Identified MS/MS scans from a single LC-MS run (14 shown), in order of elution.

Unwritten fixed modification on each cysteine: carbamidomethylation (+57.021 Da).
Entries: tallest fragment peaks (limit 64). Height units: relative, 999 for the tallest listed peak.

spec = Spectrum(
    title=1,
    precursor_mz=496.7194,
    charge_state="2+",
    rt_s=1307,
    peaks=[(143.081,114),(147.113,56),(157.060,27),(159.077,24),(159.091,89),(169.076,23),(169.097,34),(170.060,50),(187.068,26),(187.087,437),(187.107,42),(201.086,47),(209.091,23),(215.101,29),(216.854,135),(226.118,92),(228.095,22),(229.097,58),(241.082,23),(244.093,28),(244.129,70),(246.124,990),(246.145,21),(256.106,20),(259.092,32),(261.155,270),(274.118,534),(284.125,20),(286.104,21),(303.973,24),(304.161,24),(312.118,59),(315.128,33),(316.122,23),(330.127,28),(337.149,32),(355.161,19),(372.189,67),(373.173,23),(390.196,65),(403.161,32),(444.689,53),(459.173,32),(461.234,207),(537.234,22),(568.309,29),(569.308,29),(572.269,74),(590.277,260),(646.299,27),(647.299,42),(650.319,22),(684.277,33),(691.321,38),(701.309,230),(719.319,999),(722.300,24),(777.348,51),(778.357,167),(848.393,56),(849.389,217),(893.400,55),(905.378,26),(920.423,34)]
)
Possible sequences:
1. SWEEAENK (very strong, 99%)
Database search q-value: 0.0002
From protein: Brevican core protein (BCAN, Q28062)
Organism: Bos taurus
Identified fragments:
147.113,y1+
159.091,imm. W
201.086,internal EA
241.082,internal EE-H2O
244.093,internal EN
244.129,y2-NH3+
246.124,a2+
256.106,b2-H2O+
259.092,internal EE
261.155,y2+
274.118,b2+
312.118,internal EEA-H2O
315.128,internal AEN
330.127,internal EEA
372.189,y3-H2O+
373.173,y3-NH3+
390.196,y3+
403.161,b3+
444.689,y7-NH3++
459.173,internal EEAE
461.234,y4+
572.269,y5-H2O+
590.277,y5+
701.309,y6-H2O+
719.319,y6+

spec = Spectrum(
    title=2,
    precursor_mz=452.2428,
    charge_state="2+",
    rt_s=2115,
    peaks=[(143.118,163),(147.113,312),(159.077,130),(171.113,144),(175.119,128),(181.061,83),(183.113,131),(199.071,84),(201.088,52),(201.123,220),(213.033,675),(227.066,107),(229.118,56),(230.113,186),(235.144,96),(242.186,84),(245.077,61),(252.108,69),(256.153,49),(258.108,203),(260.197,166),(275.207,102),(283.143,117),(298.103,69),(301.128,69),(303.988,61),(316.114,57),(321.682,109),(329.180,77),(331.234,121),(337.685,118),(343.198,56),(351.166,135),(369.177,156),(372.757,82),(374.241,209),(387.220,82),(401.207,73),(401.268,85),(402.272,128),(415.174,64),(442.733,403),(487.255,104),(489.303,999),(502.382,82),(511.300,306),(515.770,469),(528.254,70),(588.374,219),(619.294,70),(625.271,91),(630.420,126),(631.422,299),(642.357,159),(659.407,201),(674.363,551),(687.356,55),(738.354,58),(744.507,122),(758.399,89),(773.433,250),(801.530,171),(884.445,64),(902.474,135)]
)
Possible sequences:
1. EDAVSAALK (very strong, 99%)
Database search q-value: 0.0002
From protein: Lumican (LUM, Q05443)
Organism: Bos taurus
Identified fragments:
147.113,y1+
227.066,b2-H2O+
230.113,internal SAA
242.186,y2-H2O+
245.077,b2+
260.197,y2+
298.103,b3-H2O+
316.114,b3+
329.180,internal AVSA
331.234,y3+
343.198,internal SAAL
402.272,y4+
489.303,y5+
588.374,y6+
659.407,y7+

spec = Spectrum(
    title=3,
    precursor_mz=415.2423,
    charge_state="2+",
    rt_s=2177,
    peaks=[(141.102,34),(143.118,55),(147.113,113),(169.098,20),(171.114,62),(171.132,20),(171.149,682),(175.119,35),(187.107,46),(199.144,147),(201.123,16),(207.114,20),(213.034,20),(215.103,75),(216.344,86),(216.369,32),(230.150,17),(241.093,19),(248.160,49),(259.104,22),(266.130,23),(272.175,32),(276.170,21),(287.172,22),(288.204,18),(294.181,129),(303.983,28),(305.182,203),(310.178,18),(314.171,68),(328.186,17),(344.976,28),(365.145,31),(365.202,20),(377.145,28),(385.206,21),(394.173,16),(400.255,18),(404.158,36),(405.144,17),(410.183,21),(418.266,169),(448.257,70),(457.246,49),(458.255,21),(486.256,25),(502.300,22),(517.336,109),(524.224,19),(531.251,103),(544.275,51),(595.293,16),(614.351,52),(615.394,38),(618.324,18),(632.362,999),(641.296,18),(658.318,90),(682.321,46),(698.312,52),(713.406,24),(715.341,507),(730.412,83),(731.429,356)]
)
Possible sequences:
1. VDINLQK (strong, 90%)
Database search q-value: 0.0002
From protein: Metabotropic glycine receptor (GPR158, E1BBQ2)
Organism: Bos taurus
Identified fragments:
147.113,y1+
187.107,a2+
215.103,b2+
310.178,b3-H2O+
328.186,b3+
502.300,y4+
730.412,y6+
Probably co-isolated: IGNSYFK (2+, m/z 414.72): b2+ 171.114, y2+ 294.181, y3+ 457.246, y4+ 544.275, y5+ 658.318, b6+ 682.321, y6+ 715.341

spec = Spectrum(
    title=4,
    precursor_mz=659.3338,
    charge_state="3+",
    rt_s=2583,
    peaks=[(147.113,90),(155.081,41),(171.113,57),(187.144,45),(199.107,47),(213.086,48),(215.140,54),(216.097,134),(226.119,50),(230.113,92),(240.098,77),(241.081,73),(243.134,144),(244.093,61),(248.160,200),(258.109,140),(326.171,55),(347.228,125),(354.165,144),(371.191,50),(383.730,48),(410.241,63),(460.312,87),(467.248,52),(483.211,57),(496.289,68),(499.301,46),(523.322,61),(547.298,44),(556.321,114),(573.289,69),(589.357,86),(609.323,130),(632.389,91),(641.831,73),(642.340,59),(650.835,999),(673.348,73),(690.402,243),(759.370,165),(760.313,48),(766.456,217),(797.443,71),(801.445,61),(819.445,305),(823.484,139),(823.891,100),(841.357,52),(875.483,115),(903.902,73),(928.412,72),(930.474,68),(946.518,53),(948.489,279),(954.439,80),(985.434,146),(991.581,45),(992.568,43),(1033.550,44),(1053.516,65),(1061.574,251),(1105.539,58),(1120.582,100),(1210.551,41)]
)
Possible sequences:
1. SGDRGETGPAGPAGPIGPVGAR (strong, 90%)
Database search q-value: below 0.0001
From protein: Collagen alpha-1(I) chain (COL1A1, P02453)
Organism: Bos taurus
Identified fragments:
383.730,y8++
496.289,y11++
499.301,y5+
556.321,y6+
760.313,b8+
766.456,y8+
823.484,y9+
928.412,b10+
985.434,b11+
991.581,y11+
1210.551,b14+
Probably co-isolated: QELEETEIVTK (2+, m/z 659.84): y1+ 147.113, y2+ 248.160, b2+ 258.109, y3+ 347.228, b3+ 371.191, y4+ 460.312, y5+ 589.357, y6+ 690.402, y7+ 819.445, y8+ 948.489, y9+ 1061.574

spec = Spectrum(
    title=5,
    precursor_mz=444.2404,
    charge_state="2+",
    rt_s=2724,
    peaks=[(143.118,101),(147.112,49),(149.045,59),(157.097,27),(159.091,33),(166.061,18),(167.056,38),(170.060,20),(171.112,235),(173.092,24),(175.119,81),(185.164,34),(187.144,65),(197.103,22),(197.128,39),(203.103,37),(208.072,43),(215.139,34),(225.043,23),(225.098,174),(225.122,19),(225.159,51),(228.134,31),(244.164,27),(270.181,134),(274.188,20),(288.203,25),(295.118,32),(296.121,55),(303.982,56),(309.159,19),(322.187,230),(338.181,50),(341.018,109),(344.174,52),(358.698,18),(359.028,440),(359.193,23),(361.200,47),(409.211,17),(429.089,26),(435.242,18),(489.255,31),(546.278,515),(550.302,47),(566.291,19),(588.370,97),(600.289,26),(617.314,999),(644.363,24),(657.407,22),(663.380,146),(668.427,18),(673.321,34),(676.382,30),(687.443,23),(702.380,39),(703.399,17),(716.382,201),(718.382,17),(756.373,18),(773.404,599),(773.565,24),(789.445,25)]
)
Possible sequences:
1. SHLIDFR (strong, 90%)
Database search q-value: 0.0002
Identified fragments:
175.119,y1+
197.103,a2+
225.098,b2+
322.187,y2+
338.181,b3+
550.302,y4+
566.291,b5+
663.380,y5+

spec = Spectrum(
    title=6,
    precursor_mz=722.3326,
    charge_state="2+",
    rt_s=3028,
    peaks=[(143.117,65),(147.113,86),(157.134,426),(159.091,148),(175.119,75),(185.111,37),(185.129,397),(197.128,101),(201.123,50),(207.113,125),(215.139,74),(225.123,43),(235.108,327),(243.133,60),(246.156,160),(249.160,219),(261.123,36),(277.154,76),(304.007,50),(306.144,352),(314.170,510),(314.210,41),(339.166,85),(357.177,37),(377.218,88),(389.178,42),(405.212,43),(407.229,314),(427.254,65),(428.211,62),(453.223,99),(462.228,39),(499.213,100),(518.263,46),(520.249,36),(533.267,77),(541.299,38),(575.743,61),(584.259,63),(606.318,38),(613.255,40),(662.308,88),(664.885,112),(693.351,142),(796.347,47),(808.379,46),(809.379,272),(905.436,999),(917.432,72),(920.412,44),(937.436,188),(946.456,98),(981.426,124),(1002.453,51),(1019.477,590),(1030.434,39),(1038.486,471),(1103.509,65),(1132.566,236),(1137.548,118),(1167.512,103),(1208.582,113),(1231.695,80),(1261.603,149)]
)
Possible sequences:
1. YIWGQNVM[+15.9949]SSDK (strong, 90%)
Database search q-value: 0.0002
From protein: ADAM metallopeptidase domain 22 (ADAM22, F1MY31)
Organism: Bos taurus
Identified fragments:
147.113,y1+
159.091,imm. W
249.160,a2+
277.154,b2+
520.249,b4+
575.743,y10-NH3++
584.259,y10++
796.347,y7+
917.432,y9-CH4SO+
981.426,y9+
1103.509,y10-CH4SO+
1167.512,y10+
Probably co-isolated: YAAVTQFEATDAR (2+, m/z 721.85): y1+ 175.119, b2+ 235.108, y2+ 246.156, b3+ 306.144, b4+ 405.212, y4+ 462.228, y5+ 533.267, y6+ 662.308, y7+ 809.379, y8+ 937.436, y9+ 1038.486, y10+ 1137.548, y11+ 1208.582

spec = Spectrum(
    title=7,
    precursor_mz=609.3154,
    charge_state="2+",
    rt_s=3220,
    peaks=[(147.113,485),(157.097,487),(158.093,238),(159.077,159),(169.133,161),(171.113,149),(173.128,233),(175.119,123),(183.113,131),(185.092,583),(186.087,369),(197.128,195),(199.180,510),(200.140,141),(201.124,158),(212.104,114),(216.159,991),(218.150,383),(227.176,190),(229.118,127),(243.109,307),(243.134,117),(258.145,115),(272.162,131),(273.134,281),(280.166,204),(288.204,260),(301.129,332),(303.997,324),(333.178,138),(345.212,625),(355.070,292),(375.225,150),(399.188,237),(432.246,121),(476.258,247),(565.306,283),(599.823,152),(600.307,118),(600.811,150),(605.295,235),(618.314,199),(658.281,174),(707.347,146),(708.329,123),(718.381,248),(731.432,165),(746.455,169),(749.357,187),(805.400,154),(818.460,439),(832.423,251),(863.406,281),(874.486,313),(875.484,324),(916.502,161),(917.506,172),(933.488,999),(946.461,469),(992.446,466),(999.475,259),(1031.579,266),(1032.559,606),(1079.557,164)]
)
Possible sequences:
1. TGLNNLEMPTK (very strong, 99%)
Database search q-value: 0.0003
From protein: Oxidation resistance protein 1 (OXR1, A5PKL1)
Organism: Bos taurus
Identified fragments:
147.113,y1+
159.077,b2+
272.162,b3+
345.212,y3+
476.258,y4+
600.307,prec-H2O++
600.811,prec-NH3++
605.295,y5+
718.381,y6+
832.423,y7+
946.461,y8+

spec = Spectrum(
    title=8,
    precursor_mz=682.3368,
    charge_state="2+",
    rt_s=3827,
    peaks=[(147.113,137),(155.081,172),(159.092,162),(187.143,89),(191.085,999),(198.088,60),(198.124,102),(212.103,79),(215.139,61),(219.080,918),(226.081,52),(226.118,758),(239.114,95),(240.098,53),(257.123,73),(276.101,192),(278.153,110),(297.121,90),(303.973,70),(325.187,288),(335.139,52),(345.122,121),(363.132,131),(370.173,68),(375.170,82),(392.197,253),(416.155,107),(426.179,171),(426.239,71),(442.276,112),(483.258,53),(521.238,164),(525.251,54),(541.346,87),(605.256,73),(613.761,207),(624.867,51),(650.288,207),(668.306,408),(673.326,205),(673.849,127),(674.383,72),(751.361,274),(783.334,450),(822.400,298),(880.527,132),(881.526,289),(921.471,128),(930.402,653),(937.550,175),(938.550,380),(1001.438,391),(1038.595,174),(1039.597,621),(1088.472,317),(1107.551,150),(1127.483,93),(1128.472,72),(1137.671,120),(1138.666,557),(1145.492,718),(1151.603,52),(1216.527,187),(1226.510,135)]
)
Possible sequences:
1. QQWVAPFTSGDK (strong, 90%)
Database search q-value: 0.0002
From protein: Short-chain specific acyl-CoA dehydrogenase, mitochondrial (ACADS, Q3ZBF6)
Organism: Bos taurus
Identified fragments:
147.113,y1+
159.092,imm. W
239.114,b2-H2O+
240.098,b2-NH3+
257.123,b2+
426.179,b3-NH3+
525.251,b4-NH3+
673.326,prec-H2O++
751.361,y7+
822.400,y8+
921.471,y9+
1107.551,y10+
Probably co-isolated: M[+15.9949]AGSAFDFENMK (2+, m/z 682.29): b2+ 219.080, b3+ 276.101, y2+ 278.153, b4+ 363.132, y3+ 392.197, y4+ 521.238, y5+ 668.306, y6+ 783.334, y7+ 930.402, y8+ 1001.438, y9+ 1088.472, y10+ 1145.492, y11+ 1216.527

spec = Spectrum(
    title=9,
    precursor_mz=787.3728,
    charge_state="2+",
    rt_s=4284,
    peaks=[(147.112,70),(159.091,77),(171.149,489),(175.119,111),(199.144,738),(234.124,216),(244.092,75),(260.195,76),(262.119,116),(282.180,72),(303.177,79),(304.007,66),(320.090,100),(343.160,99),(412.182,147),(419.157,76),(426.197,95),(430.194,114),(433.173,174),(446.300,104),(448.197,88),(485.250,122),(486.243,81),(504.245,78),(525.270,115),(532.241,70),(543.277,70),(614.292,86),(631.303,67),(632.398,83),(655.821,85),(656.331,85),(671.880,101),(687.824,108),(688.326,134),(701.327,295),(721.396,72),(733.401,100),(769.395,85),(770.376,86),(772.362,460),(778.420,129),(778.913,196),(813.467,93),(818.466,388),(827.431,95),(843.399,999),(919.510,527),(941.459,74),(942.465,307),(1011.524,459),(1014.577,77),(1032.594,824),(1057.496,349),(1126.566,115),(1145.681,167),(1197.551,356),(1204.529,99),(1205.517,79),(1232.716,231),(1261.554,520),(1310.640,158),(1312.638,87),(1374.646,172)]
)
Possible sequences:
1. NFWDPSPQLDAQR (strong, 90%)
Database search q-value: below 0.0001
From protein: WD repeat-containing protein 41 (WDR41, Q0VBY5)
Organism: Bos taurus
Identified fragments:
159.091,imm. W
175.119,y1+
234.124,a2+
262.119,b2+
303.177,y2+
430.194,b3-H2O+
448.197,b3+
827.431,y7+
1011.524,y9+
1126.566,y10+
1312.638,y11+
Probably co-isolated: VVIGM[+15.9949]DVAASEFYR (2+, m/z 786.89): b2+ 199.144, y3+ 485.250, y4+ 614.292, y5+ 701.327, y6+ 772.362, y7+ 843.399, y8+ 942.465, y9+ 1057.496, y10+ 1204.529, y11+ 1261.554, y12+ 1374.646

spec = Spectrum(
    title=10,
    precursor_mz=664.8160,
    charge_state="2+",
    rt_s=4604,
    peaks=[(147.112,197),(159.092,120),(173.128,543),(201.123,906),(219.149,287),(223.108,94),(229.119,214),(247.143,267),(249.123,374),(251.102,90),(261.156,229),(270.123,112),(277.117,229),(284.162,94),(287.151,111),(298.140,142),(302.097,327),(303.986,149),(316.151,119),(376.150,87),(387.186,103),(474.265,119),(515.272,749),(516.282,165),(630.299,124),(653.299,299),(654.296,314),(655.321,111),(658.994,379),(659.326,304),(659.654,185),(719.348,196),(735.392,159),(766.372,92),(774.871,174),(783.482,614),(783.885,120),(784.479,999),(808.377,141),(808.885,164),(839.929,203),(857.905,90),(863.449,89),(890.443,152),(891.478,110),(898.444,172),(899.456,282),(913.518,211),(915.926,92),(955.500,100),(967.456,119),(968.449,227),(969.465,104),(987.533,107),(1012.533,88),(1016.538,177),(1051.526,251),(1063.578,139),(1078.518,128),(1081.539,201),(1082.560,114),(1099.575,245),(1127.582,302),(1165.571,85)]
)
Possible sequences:
1. YSSTFLDPGWR (strong, 90%)
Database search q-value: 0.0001
From protein: Phosphofurin acidic cluster sorting protein 1 (PACS1, A0AAA9TF84)
Organism: Bos taurus
Identified fragments:
159.092,imm. W
223.108,a2+
251.102,b2+
515.272,y4+
630.299,y5+
890.443,y7+
968.449,b9+
1078.518,y9+
1165.571,y10+
Probably co-isolated: DISLYASLTSEK (2+, m/z 663.84): y1+ 147.112, b2+ 229.119, b3+ 316.151, y7+ 735.392, b8+ 863.449, y8+ 898.444, b10+ 1051.526

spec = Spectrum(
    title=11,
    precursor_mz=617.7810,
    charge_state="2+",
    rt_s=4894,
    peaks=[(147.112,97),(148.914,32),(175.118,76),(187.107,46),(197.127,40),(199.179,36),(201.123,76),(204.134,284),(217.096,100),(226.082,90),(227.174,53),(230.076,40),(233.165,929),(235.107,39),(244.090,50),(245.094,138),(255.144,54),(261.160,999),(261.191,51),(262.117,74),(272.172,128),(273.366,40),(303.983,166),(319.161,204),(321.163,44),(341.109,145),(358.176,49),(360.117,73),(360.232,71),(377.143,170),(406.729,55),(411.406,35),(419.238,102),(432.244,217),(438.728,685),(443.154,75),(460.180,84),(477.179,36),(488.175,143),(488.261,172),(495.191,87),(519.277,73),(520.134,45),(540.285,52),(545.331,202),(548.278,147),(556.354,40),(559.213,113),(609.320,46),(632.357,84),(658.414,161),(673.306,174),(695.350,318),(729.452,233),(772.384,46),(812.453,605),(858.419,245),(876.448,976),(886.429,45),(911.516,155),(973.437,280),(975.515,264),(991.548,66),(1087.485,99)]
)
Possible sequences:
1. FNDYFEFPR (very strong, 99%)
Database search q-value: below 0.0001
Identified fragments:
175.118,y1+
245.094,b2-NH3+
255.144,y2-NH3+
262.117,b2+
272.172,y2+
360.117,b3-NH3+
377.143,b3+
419.238,y3+
548.278,y4+
695.350,y5+
858.419,y6+
973.437,y7+
1087.485,y8+
Probably co-isolated: ENDFALIIDGK (2+, m/z 617.82): y1+ 147.112, y2+ 204.134, b2+ 244.090, y3+ 319.161, y4+ 432.244, y5+ 545.331, y6+ 658.414, y7+ 729.452, y9+ 991.548

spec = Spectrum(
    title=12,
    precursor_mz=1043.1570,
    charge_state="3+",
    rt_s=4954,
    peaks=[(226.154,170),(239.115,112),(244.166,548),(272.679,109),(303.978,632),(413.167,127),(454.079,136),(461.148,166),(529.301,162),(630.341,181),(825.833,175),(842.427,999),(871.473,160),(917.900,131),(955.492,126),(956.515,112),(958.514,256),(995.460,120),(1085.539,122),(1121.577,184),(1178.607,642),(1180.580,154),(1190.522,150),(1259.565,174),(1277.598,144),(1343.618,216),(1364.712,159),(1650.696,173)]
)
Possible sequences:
1. EDEASDHPPIVSEEDISVGYSTLQDGIPK (strong, 90%)
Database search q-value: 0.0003
From protein: Ankyrin 2 (ANK2, A0AAA9T728)
Organism: Bos taurus
Identified fragments:
226.154,y2-H2O+
244.166,y2+
461.148,internal SEED
529.301,y5+
630.341,y12-H2O++
825.833,b15++
871.473,y8+
958.514,y9+
1121.577,y10+
1178.607,y11+
1190.522,b11+
1259.565,b12-H2O+
1364.712,y13+
1650.696,b15+

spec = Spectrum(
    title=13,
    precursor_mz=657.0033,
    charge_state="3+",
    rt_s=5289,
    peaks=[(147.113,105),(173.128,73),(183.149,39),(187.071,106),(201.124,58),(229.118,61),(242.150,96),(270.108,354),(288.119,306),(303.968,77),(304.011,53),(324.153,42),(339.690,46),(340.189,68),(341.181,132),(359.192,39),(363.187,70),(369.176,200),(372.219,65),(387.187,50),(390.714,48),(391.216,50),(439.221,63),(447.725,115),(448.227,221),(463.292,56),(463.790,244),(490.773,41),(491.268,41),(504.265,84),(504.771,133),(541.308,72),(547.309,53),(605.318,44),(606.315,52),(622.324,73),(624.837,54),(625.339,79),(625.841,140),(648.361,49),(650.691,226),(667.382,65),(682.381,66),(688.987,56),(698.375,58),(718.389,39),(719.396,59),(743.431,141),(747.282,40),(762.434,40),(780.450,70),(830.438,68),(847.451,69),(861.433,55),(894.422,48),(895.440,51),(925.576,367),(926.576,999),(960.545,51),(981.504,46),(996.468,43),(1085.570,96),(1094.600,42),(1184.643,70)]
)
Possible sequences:
1. LQEVLDYLTNSASLQM[+15.9949]K (strong, 90%)
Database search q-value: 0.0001
From protein: NEDD8-activating enzyme E1 catalytic subunit (UBA3, A0A3Q1M200)
Organism: Bos taurus
Identified fragments:
147.113,y1+
242.150,b2+
447.725,y8++
622.324,y5+
698.375,b6+
830.438,y8-CH4SO+
861.433,b7+
894.422,y8+

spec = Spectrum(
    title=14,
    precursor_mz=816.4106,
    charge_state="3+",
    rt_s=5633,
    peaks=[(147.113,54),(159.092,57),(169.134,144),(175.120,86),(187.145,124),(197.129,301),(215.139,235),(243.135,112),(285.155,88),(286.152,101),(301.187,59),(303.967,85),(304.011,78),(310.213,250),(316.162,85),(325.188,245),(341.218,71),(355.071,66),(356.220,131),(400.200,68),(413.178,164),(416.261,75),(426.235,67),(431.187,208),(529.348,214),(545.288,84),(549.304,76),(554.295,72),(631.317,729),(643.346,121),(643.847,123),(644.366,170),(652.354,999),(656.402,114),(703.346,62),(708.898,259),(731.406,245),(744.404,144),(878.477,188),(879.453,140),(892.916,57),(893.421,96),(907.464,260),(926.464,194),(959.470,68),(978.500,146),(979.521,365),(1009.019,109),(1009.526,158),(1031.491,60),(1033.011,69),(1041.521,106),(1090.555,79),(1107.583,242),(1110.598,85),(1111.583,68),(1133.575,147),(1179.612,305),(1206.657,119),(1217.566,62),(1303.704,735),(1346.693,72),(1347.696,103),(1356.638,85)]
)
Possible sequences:
1. SGGSAAPPGSPVYLDLAYLPSGGSAR (strong, 90%)
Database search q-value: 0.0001
From protein: Microtubule-associated protein 1S (MAP1S, A6QQ70)
Organism: Bos taurus
Identified fragments:
175.120,y1+
316.162,y7++
413.178,b6-H2O+
431.187,b6+
631.317,y7+
744.404,y8+
907.464,y9+
978.500,y10+
1009.019,y20++
1009.526,y20++ iso1
1356.638,b15+

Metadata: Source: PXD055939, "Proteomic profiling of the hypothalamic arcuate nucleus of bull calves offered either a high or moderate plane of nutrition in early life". Organism(s): Bos taurus. The sample: material: hypothalamic arcuate nucleus. Peptides were produced with trypsin as the protease. The mass spectrometer used was Q Exactive HF, with HCD as the fragmentation method.